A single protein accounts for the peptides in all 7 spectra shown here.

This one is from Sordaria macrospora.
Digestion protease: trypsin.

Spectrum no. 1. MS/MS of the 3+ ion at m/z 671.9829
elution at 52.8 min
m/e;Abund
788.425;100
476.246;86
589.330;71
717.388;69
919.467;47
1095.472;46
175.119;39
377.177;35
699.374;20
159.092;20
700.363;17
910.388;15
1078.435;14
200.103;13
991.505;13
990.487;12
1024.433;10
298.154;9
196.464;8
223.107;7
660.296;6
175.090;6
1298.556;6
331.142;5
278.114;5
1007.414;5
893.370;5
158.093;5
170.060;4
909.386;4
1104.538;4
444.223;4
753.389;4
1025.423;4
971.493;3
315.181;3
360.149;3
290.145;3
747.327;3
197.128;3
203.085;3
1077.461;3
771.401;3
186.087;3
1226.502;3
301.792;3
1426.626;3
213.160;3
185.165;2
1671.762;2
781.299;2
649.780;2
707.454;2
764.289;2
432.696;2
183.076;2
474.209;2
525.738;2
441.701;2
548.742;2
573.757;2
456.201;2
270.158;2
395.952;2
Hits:
1) WKETDSYNAMAQIVSDR | 0.99
Annotation: {"b2(2+)": 158.093, "imm W": 159.092, "internal AM-CO": 175.090, "y1": 175.119, "internal IV-CO": 185.165, "internal NA": 186.087, "internal AQ": 200.103, "internal AM": 203.085, "internal IV": 213.160, "internal YN": 278.114, "y2": 290.145, "b2-NH3": 298.154, "b2": 315.181, "internal MAQ": 331.142, "y3-NH3": 360.149, "y3": 377.177, "b3": 444.223, "y4": 476.246, "y5": 589.330, "b5": 660.296, "y6-H2O": 699.374, "y6-NH3": 700.363, "y6": 717.388, "b6": 747.327, "y7-NH3": 771.401, "y7": 788.425, "b7-NH3": 893.370, "b7": 910.388, "y8": 919.467, "b8-NH3": 1007.414, "b8": 1024.433, "b9-H2O": 1077.461, "b9-NH3": 1078.435, "b9": 1095.472, "y10": 1104.538, "b10": 1226.502}

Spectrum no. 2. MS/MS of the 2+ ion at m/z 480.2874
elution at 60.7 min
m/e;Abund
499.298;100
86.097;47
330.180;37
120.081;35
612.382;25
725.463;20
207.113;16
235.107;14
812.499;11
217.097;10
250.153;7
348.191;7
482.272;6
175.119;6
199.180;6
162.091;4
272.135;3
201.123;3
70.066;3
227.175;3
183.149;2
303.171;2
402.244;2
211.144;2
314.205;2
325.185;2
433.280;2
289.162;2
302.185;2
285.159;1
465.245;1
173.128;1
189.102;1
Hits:
1) FSLLPINR | 0.99
Annotation: {"imm P": 70.066, "imm L/I": 86.097, "imm F": 120.081, "internal SL-CO": 173.128, "y1": 175.119, "internal LP-CO": 183.149, "internal LL-CO": 199.180, "internal SL": 201.123, "a2": 207.113, "internal LP": 211.144, "b2-H2O": 217.097, "internal LL": 227.175, "b2": 235.107, "y4(2+)": 250.153, "y2-NH3": 272.135, "y2": 289.162, "internal SLL": 314.205, "internal PIN": 325.185, "b3-H2O": 330.180, "b3": 348.191, "y3": 402.244, "y4-NH3": 482.272, "y4": 499.298, "y5": 612.382, "y6": 725.463, "y7": 812.499}

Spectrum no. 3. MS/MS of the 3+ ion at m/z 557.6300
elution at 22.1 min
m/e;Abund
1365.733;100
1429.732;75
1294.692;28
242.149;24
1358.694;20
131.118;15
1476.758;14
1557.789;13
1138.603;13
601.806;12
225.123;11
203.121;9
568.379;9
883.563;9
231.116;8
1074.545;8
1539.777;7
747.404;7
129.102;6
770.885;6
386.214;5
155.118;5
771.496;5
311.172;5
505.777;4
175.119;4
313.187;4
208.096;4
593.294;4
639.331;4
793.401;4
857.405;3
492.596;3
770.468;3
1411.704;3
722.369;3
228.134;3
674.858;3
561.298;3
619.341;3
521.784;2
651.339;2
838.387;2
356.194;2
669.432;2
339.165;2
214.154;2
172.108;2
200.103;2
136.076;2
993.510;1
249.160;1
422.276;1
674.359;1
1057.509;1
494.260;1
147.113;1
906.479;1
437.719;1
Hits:
1) IQAGVQSIAM[Oxidation]GGRPNR | 0.99
Annotation: {"internal QA-CO": 172.108, "y1": 175.119, "internal QA": 200.103, "a2": 214.154, "b2-NH3": 225.123, "internal VQ": 228.134, "b2": 242.149, "b3": 313.187, "internal QAGV": 356.194, "y3": 386.214, "y8(2+)": 437.719, "y9(2+)": 494.260, "y11-NH3(2+)": 593.294, "y11(2+)": 601.806, "y12-CH4SO(2+)": 619.341, "y6-NH3": 639.331, "y12(2+)": 651.339, "y15-NH3(2+)": 770.885, "y8-NH3": 857.405, "y10": 1074.545, "y11-CH4SO": 1138.603, "y13-CH4SO": 1294.692, "y13": 1358.694, "y14-CH4SO": 1365.733, "y14": 1429.732, "y15-H2O": 1539.777, "y15": 1557.789}

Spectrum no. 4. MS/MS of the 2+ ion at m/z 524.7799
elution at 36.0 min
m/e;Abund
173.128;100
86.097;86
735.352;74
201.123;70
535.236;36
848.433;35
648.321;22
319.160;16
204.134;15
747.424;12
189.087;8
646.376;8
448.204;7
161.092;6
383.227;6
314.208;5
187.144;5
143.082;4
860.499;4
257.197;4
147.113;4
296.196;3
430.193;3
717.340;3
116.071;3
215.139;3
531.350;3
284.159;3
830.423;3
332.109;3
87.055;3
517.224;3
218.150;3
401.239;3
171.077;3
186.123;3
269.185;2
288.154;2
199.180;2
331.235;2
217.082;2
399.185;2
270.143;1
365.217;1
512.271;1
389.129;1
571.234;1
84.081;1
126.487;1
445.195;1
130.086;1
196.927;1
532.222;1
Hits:
1) SLISISEDGK | 0.99
Annotation: {"imm K-NH3": 84.081, "imm L/I": 86.097, "y1-NH3": 130.086, "y1": 147.113, "a2": 173.128, "y2-H2O": 186.123, "internal SE-CO": 189.087, "b2": 201.123, "y2": 204.134, "internal SE": 217.082, "internal SIS-H2O": 270.143, "internal SIS": 288.154, "b3-H2O": 296.196, "b3": 314.208, "y3": 319.160, "internal SED": 332.109, "b4-H2O": 383.227, "internal SEDG": 389.129, "b4": 401.239, "y4-H2O": 430.193, "internal ISED": 445.195, "y4": 448.204, "y5-H2O": 517.224, "y5": 535.236, "y6": 648.321, "y7-H2O": 717.340, "y7": 735.352, "y8-H2O": 830.423, "y8": 848.433}

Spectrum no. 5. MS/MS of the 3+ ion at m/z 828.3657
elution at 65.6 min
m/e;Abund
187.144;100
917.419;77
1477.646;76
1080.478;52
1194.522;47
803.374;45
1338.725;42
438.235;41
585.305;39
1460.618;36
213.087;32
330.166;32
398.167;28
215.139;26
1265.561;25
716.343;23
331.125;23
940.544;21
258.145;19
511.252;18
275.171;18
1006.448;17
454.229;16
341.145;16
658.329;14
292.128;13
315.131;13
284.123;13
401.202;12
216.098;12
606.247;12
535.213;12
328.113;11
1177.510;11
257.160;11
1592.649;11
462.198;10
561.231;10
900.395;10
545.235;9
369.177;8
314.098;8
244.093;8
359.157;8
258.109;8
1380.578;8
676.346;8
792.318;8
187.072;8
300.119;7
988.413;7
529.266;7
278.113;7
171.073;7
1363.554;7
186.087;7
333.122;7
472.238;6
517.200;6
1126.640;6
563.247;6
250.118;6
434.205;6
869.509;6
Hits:
1) TIDAAGFSQDPDANYNSMFYQK | 0.99
Annotation: {"internal AN": 186.087, "internal DA": 187.072, "a2": 187.144, "internal DP": 213.087, "b2": 215.139, "internal SQ": 216.098, "internal QD": 244.093, "internal NY-CO": 250.118, "y2-H2O": 257.160, "internal DAA": 258.109, "y2-NH3": 258.145, "y2": 275.171, "internal NY": 278.113, "internal PDA": 284.123, "internal YQ": 292.128, "internal DAAG": 315.131, "internal DPD": 328.113, "b3": 330.166, "internal SQD": 331.125, "internal NSM": 333.122, "internal QDP": 341.145, "internal PDAN": 398.167, "b4": 401.202, "y3": 438.235, "b5-H2O": 454.229, "b5": 472.238, "b6-H2O": 511.252, "b6": 529.266, "internal PDANY": 561.231, "y4": 585.305, "y5": 716.343, "y6": 803.374, "y7-NH3": 900.395, "y7": 917.419, "b10": 1006.448, "y8": 1080.478, "y9-NH3": 1177.510, "y9": 1194.522, "y10": 1265.561, "y11-NH3": 1363.554, "y11": 1380.578, "y12-NH3": 1460.618, "y12": 1477.646, "y13": 1592.649}

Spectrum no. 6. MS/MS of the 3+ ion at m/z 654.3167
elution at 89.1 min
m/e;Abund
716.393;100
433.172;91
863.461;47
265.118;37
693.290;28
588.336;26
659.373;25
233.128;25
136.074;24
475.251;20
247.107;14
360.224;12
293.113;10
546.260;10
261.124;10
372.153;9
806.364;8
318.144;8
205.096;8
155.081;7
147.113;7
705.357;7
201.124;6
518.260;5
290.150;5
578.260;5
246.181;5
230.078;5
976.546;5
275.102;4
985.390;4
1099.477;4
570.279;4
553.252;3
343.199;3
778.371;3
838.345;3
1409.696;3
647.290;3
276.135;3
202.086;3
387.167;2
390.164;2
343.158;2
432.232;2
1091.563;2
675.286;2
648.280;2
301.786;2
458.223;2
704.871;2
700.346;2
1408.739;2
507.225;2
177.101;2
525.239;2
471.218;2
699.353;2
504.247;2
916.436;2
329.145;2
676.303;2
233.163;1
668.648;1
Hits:
1) EYPYPGYDLFGALDNVK | 0.99
Annotation: {"imm Y": 136.074, "y1": 147.113, "internal PG": 155.081, "internal FG-CO": 177.101, "internal FG": 205.096, "internal DN": 230.078, "internal YP-CO": 233.128, "y2": 246.181, "internal YP": 261.124, "a2": 265.118, "b2-H2O": 275.102, "internal FGA": 276.135, "b2": 293.113, "internal YPG": 318.144, "internal DNV": 329.145, "internal LDN": 343.158, "y3-NH3": 343.199, "y3": 360.224, "b3-H2O": 372.153, "b3": 390.164, "y8(2+)": 432.232, "internal PGYD": 433.172, "y4-NH3": 458.223, "y4": 475.251, "internal PYPGY": 578.260, "y5": 588.336, "y6": 659.373, "internal PYPGYD": 693.290, "y7": 716.393, "y8": 863.461, "y16(2+)": 916.436, "y9": 976.546, "b8": 985.390, "y10": 1091.563}

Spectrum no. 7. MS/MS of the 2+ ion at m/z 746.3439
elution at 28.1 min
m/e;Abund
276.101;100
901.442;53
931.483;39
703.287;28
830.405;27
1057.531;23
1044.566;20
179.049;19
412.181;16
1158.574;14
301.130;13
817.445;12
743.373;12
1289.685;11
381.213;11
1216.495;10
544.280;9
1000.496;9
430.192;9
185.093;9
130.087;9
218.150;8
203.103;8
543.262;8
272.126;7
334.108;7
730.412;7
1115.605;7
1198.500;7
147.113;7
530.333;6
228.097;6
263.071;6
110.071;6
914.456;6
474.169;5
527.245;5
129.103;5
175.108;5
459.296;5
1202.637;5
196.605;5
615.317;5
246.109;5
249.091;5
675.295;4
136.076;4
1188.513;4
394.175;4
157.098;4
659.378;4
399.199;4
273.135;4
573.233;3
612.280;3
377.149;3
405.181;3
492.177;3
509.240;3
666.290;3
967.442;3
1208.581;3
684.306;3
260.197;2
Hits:
1) ADM[Oxidation]TGVASGAAYYAK | 0.99
Annotation: {"y1-H2O": 129.103, "y1-NH3": 130.087, "imm Y": 136.076, "y1": 147.113, "y2": 218.150, "b3": 334.108, "y3": 381.213, "internal M[Oxidation]TGV": 405.181, "b5-H2O": 474.169, "b5": 492.177, "y4-NH3": 527.245, "y4": 544.280, "b6-H2O": 573.233, "y5": 615.317, "y7": 743.373, "y8": 830.405, "y9": 901.442, "y11": 1057.531, "y12": 1158.574}
Probable co-eluting peptide: TTSSAINSAEAAQLK [z=2] - b2 203.103, y2 260.197, y4 459.296, y5 530.333, y7 730.412, y8 817.445, y9 931.483, y10 1044.566, y11 1115.605, y12 1202.637

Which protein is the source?
CPAF-like PDZ domain-containing protein (SMACR_03039, A0A8S8ZQZ6).

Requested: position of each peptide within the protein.
EYPYPGYDLFGALDNVK (105-121), SLISISEDGK (170-179), TIDAAGFSQDPDANYNSMFYQK (215-236), ADMTGVASGAAYYAK (283-297), WKETDSYNAMAQIVSDR (419-435), IQAGVQSIAMGGRPNR (553-568), FSLLPINR (611-618).

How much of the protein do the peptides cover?
Sequence coverage is 14% (105 of 758 residues).